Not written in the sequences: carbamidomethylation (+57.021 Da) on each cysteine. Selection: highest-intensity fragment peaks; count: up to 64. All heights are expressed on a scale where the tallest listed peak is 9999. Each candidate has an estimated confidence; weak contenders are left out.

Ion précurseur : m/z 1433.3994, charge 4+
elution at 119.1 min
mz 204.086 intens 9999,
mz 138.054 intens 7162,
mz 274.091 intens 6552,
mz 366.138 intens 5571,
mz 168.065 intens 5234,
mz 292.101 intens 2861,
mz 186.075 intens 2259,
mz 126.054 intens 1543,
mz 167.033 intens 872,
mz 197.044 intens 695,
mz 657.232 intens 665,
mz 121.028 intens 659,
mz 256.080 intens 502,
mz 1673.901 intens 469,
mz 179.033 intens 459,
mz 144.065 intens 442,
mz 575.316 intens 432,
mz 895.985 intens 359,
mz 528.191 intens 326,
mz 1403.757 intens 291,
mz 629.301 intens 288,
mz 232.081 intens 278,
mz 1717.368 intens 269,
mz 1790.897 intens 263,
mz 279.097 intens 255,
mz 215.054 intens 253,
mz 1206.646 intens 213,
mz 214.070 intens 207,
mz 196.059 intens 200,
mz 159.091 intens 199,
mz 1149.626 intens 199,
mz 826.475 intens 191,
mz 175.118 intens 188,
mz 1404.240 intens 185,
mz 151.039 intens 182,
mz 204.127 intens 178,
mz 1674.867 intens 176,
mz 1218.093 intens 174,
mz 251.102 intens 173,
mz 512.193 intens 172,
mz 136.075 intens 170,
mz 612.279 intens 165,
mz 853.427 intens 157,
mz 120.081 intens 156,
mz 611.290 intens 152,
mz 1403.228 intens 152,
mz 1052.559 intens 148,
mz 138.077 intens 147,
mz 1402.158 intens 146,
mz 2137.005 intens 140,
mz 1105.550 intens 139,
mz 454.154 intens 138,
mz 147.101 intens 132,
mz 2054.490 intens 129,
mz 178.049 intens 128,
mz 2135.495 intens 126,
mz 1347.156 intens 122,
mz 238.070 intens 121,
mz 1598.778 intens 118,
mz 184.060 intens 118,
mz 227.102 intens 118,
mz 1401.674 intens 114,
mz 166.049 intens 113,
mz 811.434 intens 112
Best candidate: unknown
Neutral mass: 5729.568 Da

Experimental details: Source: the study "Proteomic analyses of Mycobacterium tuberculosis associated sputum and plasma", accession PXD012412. Species listed for the study: Mycobacterium tuberculosis and Homo sapiens. Experimental condition: extract: FASP tryptic digest. Proteolysis was carried out with trypsin. Instrument used: Q Exactive. Fragmentation used: HCD.